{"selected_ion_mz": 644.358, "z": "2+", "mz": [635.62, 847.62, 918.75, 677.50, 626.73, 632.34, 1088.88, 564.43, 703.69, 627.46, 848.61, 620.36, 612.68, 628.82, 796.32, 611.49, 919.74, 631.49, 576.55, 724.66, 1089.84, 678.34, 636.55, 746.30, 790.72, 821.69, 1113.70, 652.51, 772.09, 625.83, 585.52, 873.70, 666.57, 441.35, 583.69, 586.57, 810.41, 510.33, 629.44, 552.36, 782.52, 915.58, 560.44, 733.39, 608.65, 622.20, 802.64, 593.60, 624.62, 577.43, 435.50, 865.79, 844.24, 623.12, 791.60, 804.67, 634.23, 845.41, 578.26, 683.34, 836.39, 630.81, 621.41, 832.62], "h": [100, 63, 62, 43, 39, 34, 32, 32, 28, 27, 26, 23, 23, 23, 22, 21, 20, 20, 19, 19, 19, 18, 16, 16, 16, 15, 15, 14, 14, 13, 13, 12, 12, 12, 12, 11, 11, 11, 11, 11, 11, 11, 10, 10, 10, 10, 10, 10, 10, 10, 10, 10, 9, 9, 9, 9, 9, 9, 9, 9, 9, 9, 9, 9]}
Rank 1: AQGLAGLLELM(ox)R
ID confidence: 99%
Alternatives: none found
Chemical formula: C55H98N16O17S
Calculated monoisotopic mass: 1286.7017 Da
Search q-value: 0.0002
Neutral mass: 1286.701 Da
Identified fragments: 635.62 p-H2O++, 847.62 y7, 918.75 y8, 677.50 y5, 1088.88 y10, 564.43 y4, 848.61 y7 isotope, 611.49 b7, 919.74 y8 isotope, 724.66 b8, 1089.84 y10 isotope, 678.34 y5 isotope, 790.72 y6, 1113.70 b11, 441.35 b5, 435.50 y3, 791.60 y6 isotope

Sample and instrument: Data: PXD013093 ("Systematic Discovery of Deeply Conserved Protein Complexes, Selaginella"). Sample origin: Selaginella moellendorffii. The sample: run type: fraction series; material: green tissue; extract: native protein extract, size exclusion chromatography; fraction: SEC fraction 06. Protease: trypsin. The data come from Orbitrap Fusion Lumos. Low-resolution MS/MS; allow 0.5 m/z on fragment masses.